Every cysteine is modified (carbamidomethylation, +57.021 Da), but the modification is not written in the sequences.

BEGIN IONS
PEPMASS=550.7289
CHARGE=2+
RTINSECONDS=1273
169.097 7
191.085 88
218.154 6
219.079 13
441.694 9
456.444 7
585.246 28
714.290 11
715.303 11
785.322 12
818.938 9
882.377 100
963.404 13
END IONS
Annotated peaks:
169.097 → AP internal
191.085 → a2
219.079 → b2
441.694 → y7^2
585.246 → y4
714.290 → y5
785.322 → y6
882.377 → y7
Likeliest peptide: M(ox)APAESYCR - very high
Modifications: oxidation on M1
Elemental formula: C44H69N13O16S2
Calculated mass: 1099.4427 Da
Error: +0.5 ppm
Share of listed intensity explained: 85%
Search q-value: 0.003
Stretches of unproven order: M1-A2, S6-R9

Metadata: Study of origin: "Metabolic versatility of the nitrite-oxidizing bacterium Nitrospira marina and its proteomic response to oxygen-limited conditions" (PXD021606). The material is from Nitrospira marina Nb-295. The sample: strain: Nb-295; material: cells. The digestion used trypsin. Tandem mass spectra were obtained on Q Exactive.